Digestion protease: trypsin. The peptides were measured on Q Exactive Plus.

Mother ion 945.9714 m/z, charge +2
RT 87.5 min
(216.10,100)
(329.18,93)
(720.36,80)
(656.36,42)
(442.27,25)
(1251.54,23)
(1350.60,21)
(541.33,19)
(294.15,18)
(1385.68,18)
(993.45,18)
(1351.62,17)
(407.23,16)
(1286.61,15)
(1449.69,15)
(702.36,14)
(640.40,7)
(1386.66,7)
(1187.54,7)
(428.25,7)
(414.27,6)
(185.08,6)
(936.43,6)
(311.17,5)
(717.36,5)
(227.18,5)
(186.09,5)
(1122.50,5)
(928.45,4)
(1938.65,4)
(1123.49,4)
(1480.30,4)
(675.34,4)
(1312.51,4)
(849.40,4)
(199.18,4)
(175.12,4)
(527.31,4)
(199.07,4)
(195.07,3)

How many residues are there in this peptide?
Peptide length = 17 residues.

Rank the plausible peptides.
SQLIVVEEGSEPSELM[Oxidation]K
Est. probability: 99%

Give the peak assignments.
{"199.07": "b2-NH3+", "199.18": "internal LI-CO", "216.10": "b2+", "227.18": "internal LI", "294.15": "y2+", "311.17": "b3-H2O+", "329.18": "b3+", "407.23": "y3+", "414.27": "a4+", "442.27": "b4+", "541.33": "b5+", "640.40": "b6+", "656.36": "y6-CH4SO+", "702.36": "y6-H2O+", "720.36": "y6+", "849.40": "y7+", "936.43": "y8+", "993.45": "y9+", "1122.50": "y10+", "1187.54": "y11-CH4SO+", "1251.54": "y11+", "1286.61": "y12-CH4SO+", "1350.60": "y12+", "1385.68": "y13-CH4SO+", "1449.69": "y13+"}

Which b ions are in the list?
b2, b3, b4, b5 and b6.

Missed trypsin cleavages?
None present.

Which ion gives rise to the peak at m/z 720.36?
The peak at m/z 720.36 is y6+: the last 6 residues (PSELMK), charge 1+.

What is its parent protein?
Scinderin (Scin, Q60604), residues 206 to 222.